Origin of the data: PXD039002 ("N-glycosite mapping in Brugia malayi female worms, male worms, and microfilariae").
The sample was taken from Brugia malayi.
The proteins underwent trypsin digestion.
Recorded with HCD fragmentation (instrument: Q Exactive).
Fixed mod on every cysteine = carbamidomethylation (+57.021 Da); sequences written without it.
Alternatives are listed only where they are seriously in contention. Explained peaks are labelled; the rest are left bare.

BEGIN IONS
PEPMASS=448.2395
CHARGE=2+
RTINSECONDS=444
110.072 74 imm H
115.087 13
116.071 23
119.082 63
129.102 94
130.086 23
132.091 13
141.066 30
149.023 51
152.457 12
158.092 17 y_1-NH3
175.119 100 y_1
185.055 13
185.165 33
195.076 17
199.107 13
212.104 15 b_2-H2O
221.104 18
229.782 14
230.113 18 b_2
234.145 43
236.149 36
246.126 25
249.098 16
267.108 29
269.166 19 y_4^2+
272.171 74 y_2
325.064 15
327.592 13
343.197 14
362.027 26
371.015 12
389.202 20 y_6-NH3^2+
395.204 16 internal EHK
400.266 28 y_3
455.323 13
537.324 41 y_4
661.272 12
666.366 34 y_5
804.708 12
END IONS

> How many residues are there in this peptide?
Peptide length = 7 residues.

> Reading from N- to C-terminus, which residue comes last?
R (arginine).

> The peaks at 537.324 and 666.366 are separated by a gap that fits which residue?
The distance between the peaks is 129.042, which fits the residue mass of glutamate (E), 129.043.

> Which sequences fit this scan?
1. TQEHKPR - 98%

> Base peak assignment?
For m/z 175.119, the assignment is y_1: the last residue (R), charge 1+.

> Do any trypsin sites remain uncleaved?
None.

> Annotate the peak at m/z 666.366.
m/z 666.366: y_5, the last 5 residues (EHKPR), charge 1+.

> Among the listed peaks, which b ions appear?
b2.